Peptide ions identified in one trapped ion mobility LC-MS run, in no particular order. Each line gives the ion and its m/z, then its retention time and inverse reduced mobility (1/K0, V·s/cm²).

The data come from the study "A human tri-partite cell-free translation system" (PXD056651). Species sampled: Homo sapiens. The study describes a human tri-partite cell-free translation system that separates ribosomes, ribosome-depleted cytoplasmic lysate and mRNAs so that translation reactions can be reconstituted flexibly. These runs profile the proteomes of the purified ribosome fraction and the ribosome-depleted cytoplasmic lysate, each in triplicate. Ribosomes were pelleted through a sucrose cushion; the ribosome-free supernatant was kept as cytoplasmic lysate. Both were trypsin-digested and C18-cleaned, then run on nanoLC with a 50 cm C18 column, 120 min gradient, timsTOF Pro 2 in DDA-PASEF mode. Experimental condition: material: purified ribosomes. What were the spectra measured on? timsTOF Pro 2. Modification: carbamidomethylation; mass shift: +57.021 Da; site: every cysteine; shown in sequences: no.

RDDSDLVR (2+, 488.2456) RT 13.8 min; 1/K0 = 0.837
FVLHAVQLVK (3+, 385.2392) RT 63.4 min; 1/K0 = 0.774
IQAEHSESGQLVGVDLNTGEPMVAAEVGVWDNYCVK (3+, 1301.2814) RT 103.6 min; 1/K0 = 1.177
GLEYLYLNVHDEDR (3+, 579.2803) RT 69.2 min; 1/K0 = 0.842
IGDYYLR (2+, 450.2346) RT 44.0 min; 1/K0 = 0.787
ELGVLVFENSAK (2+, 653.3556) RT 78.2 min; 1/K0 = 0.960
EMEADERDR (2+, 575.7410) RT 9.1 min; 1/K0 = 0.868
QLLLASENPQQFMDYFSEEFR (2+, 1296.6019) RT 104.9 min; 1/K0 = 1.321
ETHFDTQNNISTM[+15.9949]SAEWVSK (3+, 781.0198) RT 55.6 min; 1/K0 = 0.902
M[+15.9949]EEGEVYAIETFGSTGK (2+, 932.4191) RT 70.7 min; 1/K0 = 1.091
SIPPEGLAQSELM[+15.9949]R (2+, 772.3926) RT 60.3 min; 1/K0 = 1.017
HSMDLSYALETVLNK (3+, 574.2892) RT 92.7 min; 1/K0 = 0.858
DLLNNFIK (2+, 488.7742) RT 83.2 min; 1/K0 = 0.831
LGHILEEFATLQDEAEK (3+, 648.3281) RT 82.0 min; 1/K0 = 0.872
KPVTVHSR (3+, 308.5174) RT 6.8 min; 1/K0 = 0.665
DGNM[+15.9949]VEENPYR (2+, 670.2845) RT 24.7 min; 1/K0 = 0.900
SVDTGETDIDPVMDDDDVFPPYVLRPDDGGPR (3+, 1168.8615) RT 99.9 min; 1/K0 = 1.097
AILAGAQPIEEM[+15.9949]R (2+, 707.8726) RT 51.7 min; 1/K0 = 0.965
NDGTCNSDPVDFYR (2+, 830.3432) RT 52.7 min; 1/K0 = 1.022
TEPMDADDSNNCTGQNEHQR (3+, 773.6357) RT 14.8 min; 1/K0 = 0.873
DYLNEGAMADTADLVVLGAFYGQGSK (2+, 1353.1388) RT 104.9 min; 1/K0 = 1.375
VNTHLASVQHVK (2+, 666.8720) RT 18.4 min; 1/K0 = 0.991
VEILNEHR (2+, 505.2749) RT 24.3 min; 1/K0 = 0.832
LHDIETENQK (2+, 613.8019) RT 12.6 min; 1/K0 = 0.889
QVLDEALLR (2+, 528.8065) RT 63.5 min; 1/K0 = 0.859
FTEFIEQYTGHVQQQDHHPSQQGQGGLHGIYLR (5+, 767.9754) RT 67.0 min; 1/K0 = 1.009